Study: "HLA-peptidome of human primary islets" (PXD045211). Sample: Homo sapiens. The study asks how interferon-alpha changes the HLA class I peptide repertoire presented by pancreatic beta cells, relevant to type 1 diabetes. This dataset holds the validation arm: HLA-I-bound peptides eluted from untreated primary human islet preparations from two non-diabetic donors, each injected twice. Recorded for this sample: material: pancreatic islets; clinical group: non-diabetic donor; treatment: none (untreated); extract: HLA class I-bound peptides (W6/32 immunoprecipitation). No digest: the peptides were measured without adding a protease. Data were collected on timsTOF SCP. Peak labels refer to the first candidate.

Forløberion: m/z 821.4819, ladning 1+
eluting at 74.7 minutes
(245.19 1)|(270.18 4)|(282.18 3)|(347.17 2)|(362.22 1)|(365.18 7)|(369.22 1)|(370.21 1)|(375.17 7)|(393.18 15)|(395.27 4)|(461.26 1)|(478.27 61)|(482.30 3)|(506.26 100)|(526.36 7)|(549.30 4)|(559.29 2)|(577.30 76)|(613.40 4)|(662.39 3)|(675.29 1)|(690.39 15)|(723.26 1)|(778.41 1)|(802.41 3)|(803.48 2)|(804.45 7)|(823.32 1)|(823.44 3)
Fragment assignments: 526.36 -> y5, 613.40 -> y6 +S, 393.18 -> b4, 506.26 -> b5 +L, 577.30 -> b6 +A, 690.39 -> b7 +L, 375.17 -> b4-H2O, 559.29 -> b6-H2O, 365.18 -> a4, 478.27 -> a5, 549.30 -> a6, 662.39 -> a7, 803.48 -> precursor-H2O, 804.45 -> precursor-NH3, 282.18 -> internal PLA, 369.22 -> internal SPLA, 395.27 -> internal PLAL
Proposed peptide: (pyro)-QPSPLALL
Confidence in the match: secure, 98%
PTMs: cyclisation to pyroglutamate on the N-terminus; Chemical formula: C39H64N8O11; Monoisotopic mass: 820.4695 Da; Precursor mass error: +6.3 ppm; Matched intensity: 93%; Bond coverage: 6 of 7; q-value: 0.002; Neutral mass: 820.475 Da; Order taken from the database: Q1-P2